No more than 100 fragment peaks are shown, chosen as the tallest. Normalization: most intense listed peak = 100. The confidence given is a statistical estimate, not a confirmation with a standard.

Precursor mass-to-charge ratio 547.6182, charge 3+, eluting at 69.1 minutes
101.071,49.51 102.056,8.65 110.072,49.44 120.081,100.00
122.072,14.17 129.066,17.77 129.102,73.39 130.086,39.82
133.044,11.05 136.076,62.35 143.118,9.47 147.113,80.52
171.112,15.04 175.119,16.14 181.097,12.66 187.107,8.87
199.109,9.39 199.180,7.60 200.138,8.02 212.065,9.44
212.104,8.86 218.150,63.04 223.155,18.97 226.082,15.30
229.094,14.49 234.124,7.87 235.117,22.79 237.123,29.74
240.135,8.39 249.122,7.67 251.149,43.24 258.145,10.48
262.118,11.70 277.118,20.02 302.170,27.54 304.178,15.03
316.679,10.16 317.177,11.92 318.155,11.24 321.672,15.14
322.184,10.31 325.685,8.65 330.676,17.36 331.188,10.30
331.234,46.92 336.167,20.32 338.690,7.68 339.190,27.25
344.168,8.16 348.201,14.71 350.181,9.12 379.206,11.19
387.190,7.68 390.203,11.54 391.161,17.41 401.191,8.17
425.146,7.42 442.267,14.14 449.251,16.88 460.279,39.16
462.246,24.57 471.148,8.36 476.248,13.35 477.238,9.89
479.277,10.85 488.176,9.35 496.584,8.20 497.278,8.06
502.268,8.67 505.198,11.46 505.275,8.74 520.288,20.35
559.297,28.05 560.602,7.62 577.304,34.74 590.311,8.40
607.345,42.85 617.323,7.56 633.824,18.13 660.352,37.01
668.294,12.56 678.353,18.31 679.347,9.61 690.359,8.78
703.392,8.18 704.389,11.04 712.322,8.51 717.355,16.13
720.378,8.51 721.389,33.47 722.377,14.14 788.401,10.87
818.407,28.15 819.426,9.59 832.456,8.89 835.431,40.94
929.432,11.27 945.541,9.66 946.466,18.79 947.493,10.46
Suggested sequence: TPHLAGTQNNFELAK (high)
Modifications: none
Chemical formula: C72H113N21O23
Calculated monoisotopic mass: 1639.8318 Da
Share of listed intensity explained: 64%
Cleavages seen: 13 of 14
Precursor neutral mass: 1639.833 Da
Fragment annotation: 101.07: immonium Q, 102.06: immonium E, 110.07: immonium H, 120.08: immonium F, 129.07: int(AG), 129.10: y_1-H2O, 130.09: y_1-NH3, 147.11: y_1, 171.11: a_2, 181.10: b_2-H2O, 199.11: b_2, 200.14: y_2-H2O, 218.15: y_2, 223.16: int(HL-CO), 229.09: int(NN), 234.12: int(NF-CO), 235.12: int(PH), 249.12: int(FE-CO), 251.15: int(HL), 262.12: int(NF), 277.12: int(FE), 304.18: y_5^2, 318.16: b_3-H2O, 330.68: b_7-H2O^2, 331.23: y_3, 336.17: b_3, 348.20: int(PHL), 379.21: int(HLAG), 390.20: int(FEL), 391.16: int(NFE), 442.27: y_4-H2O, 449.25: b_4, 460.28: y_4, 520.29: b_5, 559.30: b_6-H2O, 577.30: b_6, 607.35: y_5, 660.35: b_7-H2O, 678.35: b_7, 721.39: y_6, 788.40: b_8-H2O, 818.41: y_7-NH3, 835.43: y_7, 946.47: y_8-NH3

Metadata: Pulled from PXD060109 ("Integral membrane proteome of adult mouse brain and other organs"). Sample from Mus musculus. Sample details: genotype: wild type; material: kidney; extract: integral membrane fraction (carbonate-extracted); time: adult. For digestion, trypsin was used.